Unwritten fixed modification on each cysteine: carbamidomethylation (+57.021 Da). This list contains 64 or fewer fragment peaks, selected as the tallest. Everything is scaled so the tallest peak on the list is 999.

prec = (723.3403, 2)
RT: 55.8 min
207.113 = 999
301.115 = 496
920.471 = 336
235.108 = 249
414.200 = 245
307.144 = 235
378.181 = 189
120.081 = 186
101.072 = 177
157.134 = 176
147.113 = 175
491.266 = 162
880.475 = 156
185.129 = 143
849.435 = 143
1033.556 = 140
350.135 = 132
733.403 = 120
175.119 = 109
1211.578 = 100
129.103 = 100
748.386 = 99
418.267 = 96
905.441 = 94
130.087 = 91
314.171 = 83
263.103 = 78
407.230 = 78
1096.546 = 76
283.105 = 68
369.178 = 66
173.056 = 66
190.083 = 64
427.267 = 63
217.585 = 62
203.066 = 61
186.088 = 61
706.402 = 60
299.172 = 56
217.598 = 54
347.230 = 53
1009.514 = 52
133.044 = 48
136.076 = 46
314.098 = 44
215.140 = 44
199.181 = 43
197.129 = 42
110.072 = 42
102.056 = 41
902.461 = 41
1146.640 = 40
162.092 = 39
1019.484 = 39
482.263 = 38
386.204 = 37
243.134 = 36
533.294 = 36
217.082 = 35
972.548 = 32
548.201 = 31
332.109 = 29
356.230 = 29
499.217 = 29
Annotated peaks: y1 +K (147.113); y2 +C (307.144); y3 +A (378.181); y4 +L (491.266); y5 +K(gg) (733.403); y6 +F (880.475); y7 +E (1009.514); y8 +S (1096.546); y9 +D (1211.578); b2 +SF (235.108); b3 +D (350.135); y1-H2O (129.103); y1-NH3 (130.087); b5-H2O (548.201); a2 (207.113); LA-CO internal (157.134); LA internal (185.129); DS internal (203.066); SE internal (217.082); FD internal (263.103); DSE-H2O internal (314.098); DSE internal (332.109); K(gg)L internal (356.230); K(gg)LA internal (427.267); imm. E (102.056); imm. F (120.081); imm. C(cam) (133.044)
Sequences that fit:
1. SFDSEFK(gg)LACK, probability 99%
PTMs: a diglycine remnant of ubiquitin on K7
Chemical formula: C63H96N16O21S
Mass error: +0.3 ppm
Share of listed intensity explained: 54%
Bond coverage: 9 of 10
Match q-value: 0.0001
Source protein: Cytoplasmic dynein 1 heavy chain 1 (DYNC1H1, Q14204)
Position in protein: 4277-4287
Species: Homo sapiens
Precursor neutral mass: 1444.666 Da
Residues whose order the peaks leave open: S1-F2

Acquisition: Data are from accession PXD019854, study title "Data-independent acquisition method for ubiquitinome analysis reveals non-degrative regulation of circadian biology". The biological material was derived from Homo sapiens. Recorded for this sample: strain: U2OS; material: cells; treatment: MG132 (proteasome inhibitor); dose: 10 µM; time: 4 h; medium: DMEM with 10% fetal bovine serum; extract: diGly (K-ε-GG) antibody enrichment; fraction: pool P1. Proteins were digested with trypsin. For these measurements the instrument was Q Exactive and fragmentation was done by HCD.